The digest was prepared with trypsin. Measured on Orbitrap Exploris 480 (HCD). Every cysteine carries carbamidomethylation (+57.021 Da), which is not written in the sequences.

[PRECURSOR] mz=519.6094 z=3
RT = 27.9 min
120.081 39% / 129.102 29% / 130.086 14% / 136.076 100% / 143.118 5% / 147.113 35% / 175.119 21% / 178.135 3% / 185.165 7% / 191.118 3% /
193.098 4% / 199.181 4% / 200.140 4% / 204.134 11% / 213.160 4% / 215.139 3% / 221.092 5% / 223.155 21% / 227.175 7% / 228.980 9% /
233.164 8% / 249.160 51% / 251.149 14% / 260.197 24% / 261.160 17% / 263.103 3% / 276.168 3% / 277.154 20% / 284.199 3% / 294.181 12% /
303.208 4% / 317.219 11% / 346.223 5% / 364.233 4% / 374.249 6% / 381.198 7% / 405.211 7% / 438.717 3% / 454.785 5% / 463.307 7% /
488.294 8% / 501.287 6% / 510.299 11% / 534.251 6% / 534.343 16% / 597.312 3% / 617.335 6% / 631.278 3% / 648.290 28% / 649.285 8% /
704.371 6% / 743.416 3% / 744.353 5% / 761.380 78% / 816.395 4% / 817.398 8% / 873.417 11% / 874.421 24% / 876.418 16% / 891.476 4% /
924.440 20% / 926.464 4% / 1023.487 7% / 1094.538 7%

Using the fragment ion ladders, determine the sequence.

The precursor at m/z 519.6094 with charge 3+ has a neutral mass of 1555.806 Da.

y-ion series, C-terminus onward, starting at 19.018 (water plus a proton):
y1 175.119: +156.101 = R
y2 303.208: +128.089 = K
y3 374.249: +71.041 = A
y4 488.294: +114.045 = N
y5 617.335: +129.041 = E
y6 704.371: +87.036 = S
y7 761.380: +57.009 = G
y8 876.418: +115.038 = D
y9 1023.487: +147.069 = F
y10 1094.538: +71.051 = A
Last y ion to MH+: 462.28 = an unassigned stretch

b series | from N-terminus | start H+ (1.007):
b2 251.149: +250.142 = perhaps H + L/I (order unknown)
b3 364.233: +113.084 = L/I
b4 463.307: +99.074 = V
b5 534.343: +71.036 = A

Sequence with mass gaps: <gap 250.142>LVAFDGSENAKR. L = Leu or Ile.

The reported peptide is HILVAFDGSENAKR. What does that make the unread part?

250.142 = HI (calculated 250.143)
Calculated mass 1555.811 Da; observed 1555.806 Da.

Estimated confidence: 99%
Fragment assignments: y7 761.380; F immonium 120.081; y1 175.119; a2 223.155; b5 534.343; y8 876.418; b2 251.149; y4 488.294; y7++ 381.198; b4 463.307; y9 1023.487; y10 1094.538; y5 617.335; y3 374.249; y6 704.371; y7-NH3 744.353; b3-H2O 346.223; b3 364.233; y2 303.208; internal LVA 284.199; y8++ 438.717